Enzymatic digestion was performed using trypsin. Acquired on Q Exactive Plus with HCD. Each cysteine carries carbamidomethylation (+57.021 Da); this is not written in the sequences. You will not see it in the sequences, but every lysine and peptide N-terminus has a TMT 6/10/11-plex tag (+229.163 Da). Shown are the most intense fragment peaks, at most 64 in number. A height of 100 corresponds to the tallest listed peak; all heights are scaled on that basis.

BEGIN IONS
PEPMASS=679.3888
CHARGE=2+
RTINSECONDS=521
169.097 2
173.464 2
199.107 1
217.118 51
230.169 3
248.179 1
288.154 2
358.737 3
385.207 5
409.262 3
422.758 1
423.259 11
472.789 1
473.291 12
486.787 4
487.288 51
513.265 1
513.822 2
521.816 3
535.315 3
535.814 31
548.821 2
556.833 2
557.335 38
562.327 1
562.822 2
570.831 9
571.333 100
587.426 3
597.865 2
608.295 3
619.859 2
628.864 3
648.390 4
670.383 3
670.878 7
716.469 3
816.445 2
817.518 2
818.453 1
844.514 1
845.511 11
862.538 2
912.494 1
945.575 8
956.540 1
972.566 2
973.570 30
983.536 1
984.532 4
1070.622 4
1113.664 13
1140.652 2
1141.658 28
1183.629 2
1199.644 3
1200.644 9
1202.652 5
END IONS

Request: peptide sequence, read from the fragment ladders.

At charge 2+, a precursor m/z of 679.3888 gives a neutral mass of 1356.763 Da.

Reading from the C-terminal end, the y series starts at water plus a proton (19.018):
y2 217.118: +198.100 = a mass that would fit P + T
y3 288.154: +71.036 = A
y4 385.207: +97.053 = P
y5 513.265: +128.058 = Q
From: last y ion; to: whole peptide (MH+); difference: 844.51 = an open gap

b ladder as read from the N-terminus, with a proton (1.007) as the base:
b1 587.426: +586.419 = K(+229.16) with the terminal +229.16
b2 716.469: +129.043 = E
b3 845.511: +129.042 = E
b4 973.570: +128.059 = Q
b5 1070.622: +97.052 = P
b6 1141.658: +71.036 = A
Last b ion to MH+ minus water: 198.10 = a mass that would fit P + T

Result: KEEQPA[gap 198.100], incomplete where a mass is shown.

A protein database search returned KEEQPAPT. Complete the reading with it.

Gap 198.100 -> PT (198.100)
Calculated mass 1356.765 Da; observed 1356.763 Da.

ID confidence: almost certain
Assignments: 169.097 -> int. PA, 199.107 -> y(2)-18, 217.118 -> y(2), 230.169 -> whole tag, 288.154 -> y(3), 385.207 -> y(4), 487.288 -> b(4)^2+, 513.265 -> y(5), 535.814 -> b(5)^2+, 562.327 -> b(6)-18^2+, 562.822 -> b(6)-17^2+, 571.333 -> b(6)^2+, 587.426 -> b(1), 619.859 -> b(7)^2+, 670.383 -> precursor-18^2+, 670.878 -> precursor-17^2+, 716.469 -> b(2), 817.518 -> a(3), 845.511 -> b(3), 945.575 -> a(4), 956.540 -> b(4)-17, 973.570 -> b(4), 1070.622 -> b(5), 1113.664 -> a(6), 1141.658 -> b(6)